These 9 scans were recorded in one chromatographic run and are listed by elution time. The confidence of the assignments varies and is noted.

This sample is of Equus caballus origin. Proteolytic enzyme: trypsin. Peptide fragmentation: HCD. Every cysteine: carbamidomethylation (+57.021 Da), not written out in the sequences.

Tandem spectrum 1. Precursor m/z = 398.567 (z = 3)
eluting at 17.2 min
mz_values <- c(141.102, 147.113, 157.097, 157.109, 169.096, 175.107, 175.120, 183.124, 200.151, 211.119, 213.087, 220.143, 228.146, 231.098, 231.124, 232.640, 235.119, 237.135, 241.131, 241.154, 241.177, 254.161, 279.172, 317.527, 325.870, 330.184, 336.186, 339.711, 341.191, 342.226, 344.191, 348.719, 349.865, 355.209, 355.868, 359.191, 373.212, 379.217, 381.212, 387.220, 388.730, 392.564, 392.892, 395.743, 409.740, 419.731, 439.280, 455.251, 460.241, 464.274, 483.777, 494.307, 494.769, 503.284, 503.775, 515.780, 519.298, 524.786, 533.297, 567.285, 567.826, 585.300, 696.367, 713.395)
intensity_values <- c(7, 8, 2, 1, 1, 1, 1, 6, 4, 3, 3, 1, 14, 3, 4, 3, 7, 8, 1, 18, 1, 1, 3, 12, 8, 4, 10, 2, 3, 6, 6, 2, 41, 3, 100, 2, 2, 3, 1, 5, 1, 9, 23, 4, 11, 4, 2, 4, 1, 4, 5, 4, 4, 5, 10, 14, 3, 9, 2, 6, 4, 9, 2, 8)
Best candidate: unknown

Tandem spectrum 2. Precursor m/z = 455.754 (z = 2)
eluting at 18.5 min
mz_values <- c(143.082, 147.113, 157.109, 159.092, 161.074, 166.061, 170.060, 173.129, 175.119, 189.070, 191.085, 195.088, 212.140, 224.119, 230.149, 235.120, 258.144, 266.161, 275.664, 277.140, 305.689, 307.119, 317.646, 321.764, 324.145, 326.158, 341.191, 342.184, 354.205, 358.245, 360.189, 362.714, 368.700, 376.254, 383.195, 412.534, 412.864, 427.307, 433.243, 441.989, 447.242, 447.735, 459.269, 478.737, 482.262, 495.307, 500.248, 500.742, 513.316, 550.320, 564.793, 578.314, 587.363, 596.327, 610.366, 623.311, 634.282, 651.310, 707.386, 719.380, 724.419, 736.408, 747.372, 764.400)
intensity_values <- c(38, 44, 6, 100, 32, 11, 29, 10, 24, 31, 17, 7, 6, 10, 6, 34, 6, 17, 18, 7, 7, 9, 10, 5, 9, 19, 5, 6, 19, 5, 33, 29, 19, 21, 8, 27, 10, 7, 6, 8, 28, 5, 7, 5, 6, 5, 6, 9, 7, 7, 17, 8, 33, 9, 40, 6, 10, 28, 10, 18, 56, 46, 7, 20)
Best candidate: not identified

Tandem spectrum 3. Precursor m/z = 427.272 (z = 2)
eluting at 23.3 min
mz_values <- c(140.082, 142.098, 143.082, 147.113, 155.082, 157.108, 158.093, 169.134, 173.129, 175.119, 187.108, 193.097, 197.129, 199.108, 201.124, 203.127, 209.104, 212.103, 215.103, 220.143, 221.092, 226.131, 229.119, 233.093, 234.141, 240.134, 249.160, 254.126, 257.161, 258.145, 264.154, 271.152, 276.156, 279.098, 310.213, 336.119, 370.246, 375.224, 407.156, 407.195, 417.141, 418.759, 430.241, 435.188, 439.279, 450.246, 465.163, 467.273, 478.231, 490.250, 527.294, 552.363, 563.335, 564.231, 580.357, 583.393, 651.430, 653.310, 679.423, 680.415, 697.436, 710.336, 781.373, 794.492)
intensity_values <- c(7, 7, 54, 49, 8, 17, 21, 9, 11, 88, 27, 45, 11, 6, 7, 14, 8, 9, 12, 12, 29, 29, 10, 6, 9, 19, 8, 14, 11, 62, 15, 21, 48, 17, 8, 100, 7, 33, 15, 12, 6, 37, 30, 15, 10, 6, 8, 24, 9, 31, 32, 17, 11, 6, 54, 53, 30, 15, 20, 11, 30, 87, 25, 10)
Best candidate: unknown

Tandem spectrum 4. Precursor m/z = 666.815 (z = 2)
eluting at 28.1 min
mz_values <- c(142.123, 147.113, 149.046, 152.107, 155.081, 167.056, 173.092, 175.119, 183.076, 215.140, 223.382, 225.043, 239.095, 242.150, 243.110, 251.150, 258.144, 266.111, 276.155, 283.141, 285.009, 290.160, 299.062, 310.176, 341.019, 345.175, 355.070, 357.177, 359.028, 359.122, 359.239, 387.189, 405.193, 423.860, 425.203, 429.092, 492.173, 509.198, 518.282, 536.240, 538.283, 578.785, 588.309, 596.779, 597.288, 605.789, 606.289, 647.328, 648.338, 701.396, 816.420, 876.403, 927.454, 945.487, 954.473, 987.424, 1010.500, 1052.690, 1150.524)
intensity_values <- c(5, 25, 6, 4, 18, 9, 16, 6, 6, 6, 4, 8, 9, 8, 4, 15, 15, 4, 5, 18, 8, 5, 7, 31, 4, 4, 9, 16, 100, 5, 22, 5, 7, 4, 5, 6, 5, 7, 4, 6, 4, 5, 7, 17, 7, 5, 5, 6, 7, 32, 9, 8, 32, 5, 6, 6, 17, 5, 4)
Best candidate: LTNQNDELEEK, fairly high, 90%
Matched peaks: 147.113 = y1; 258.144 = y2-H2O; 876.403 = y7; 405.193 = y3; 987.424 = y8-NH3; 215.140 = b2; 647.328 = y5; 276.155 = y2; 387.189 = y3-H2O; 518.282 = y4

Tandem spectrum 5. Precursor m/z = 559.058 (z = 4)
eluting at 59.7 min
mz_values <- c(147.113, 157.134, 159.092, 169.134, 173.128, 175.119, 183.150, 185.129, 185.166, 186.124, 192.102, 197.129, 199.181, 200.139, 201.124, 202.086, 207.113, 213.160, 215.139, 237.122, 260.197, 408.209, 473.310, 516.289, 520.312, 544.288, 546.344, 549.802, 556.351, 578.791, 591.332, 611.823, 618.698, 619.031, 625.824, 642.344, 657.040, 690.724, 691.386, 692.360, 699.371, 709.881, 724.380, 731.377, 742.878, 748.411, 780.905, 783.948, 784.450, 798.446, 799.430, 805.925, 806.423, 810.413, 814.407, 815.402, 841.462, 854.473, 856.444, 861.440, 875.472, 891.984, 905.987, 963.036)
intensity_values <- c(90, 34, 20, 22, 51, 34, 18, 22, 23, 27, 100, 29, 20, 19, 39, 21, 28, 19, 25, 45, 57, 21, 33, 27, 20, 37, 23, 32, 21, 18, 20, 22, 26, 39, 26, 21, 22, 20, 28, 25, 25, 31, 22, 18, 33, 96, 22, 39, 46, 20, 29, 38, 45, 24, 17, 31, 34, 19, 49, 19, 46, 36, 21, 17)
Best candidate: YTDIRGQPRYPVNSINVLK, fairly high, 85%
Matched peaks: 147.113 = y1; 260.197 = y2; 784.450 = y14-H2O++ isotope; 237.122 = a2; 619.031 = y16+++ isotope; 783.948 = y14-H2O++; 544.288 = b9++; 473.310 = y4; 625.824 = b10++; 618.698 = y16+++; 780.905 = b13++; 657.040 = y17+++; 690.724 = y18+++

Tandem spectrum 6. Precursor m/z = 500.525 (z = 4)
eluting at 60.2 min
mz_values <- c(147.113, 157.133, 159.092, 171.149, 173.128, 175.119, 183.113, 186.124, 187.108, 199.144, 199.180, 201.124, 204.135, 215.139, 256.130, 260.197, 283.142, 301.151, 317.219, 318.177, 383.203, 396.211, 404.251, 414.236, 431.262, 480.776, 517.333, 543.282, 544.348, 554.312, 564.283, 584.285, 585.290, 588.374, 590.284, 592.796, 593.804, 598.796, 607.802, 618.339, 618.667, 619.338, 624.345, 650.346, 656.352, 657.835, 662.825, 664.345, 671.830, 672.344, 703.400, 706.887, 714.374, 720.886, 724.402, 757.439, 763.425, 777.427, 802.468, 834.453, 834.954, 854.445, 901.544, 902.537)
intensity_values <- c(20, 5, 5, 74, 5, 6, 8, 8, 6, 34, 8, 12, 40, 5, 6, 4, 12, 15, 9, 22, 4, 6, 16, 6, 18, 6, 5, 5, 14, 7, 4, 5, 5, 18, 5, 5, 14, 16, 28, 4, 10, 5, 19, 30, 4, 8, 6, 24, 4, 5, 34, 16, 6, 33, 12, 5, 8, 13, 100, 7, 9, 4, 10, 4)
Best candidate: GAPERILDRCSSILLNGK, fairly high, 90%
Matched peaks: 204.135 = y2; 318.177 = y3; 147.113 = y1; 624.345 = b6; 431.262 = y4; 301.151 = y3-NH3; 544.348 = y5; 724.402 = internal-PERILD; 186.124 = y2-H2O; 834.453 = b8-H2O; 662.825 = b12-H2O++; 187.108 = y2-NH3; 414.236 = y4-NH3; 383.203 = internal-PER; 671.830 = b12++
Likely interfering peptide: VVVDALSGLK [z=2] - 199.144 = b2; 260.197 = y2; 317.219 = y3; 404.251 = y4; 517.333 = y5; 588.374 = y6; 703.400 = y7; 802.468 = y8

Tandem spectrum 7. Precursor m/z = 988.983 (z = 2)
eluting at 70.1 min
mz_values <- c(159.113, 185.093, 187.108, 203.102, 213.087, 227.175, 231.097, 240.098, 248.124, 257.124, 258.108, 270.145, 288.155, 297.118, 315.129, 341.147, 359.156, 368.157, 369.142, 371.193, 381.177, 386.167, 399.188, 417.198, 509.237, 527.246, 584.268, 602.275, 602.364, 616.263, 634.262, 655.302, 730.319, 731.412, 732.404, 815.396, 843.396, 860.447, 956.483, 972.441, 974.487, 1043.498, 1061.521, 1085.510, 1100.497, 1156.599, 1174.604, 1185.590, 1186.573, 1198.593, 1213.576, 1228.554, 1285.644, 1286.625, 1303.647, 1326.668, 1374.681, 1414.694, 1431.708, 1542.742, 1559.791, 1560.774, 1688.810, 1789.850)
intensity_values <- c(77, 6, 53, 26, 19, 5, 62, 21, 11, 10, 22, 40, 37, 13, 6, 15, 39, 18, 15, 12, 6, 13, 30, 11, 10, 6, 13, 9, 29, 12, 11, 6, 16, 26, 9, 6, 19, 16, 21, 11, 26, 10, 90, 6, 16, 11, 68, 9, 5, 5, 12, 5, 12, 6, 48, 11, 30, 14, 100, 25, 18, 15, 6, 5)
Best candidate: unassigned

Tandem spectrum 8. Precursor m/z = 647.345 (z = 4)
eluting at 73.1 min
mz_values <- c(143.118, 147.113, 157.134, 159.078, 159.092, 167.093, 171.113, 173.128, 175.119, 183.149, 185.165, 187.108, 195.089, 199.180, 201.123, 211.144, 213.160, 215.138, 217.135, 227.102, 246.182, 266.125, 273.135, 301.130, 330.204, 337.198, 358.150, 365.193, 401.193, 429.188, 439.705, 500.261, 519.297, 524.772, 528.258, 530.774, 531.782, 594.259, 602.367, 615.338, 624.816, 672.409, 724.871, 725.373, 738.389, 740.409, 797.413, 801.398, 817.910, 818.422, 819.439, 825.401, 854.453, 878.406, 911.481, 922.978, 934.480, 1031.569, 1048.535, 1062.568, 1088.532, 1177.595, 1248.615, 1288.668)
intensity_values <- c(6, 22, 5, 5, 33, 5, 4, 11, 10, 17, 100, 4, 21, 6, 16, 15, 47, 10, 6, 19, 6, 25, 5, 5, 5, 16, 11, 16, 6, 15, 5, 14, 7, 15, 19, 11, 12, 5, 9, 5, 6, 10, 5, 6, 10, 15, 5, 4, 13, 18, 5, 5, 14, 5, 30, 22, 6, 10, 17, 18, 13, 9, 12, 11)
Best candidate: none found

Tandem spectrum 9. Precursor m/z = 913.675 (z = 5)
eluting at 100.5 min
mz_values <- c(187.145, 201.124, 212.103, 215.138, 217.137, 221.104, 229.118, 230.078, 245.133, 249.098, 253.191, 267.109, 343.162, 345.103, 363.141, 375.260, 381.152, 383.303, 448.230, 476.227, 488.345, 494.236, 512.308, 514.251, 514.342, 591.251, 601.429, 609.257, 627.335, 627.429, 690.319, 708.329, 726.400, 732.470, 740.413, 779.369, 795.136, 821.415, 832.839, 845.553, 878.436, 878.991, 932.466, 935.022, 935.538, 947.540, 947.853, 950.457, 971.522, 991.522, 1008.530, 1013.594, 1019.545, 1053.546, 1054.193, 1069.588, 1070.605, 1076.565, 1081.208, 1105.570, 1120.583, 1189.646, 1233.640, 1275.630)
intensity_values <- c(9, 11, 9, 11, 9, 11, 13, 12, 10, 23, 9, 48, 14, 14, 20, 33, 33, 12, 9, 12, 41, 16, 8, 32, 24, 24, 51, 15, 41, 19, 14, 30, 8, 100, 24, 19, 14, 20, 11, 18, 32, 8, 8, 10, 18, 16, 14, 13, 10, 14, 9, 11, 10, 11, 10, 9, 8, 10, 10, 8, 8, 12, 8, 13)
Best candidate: no confident match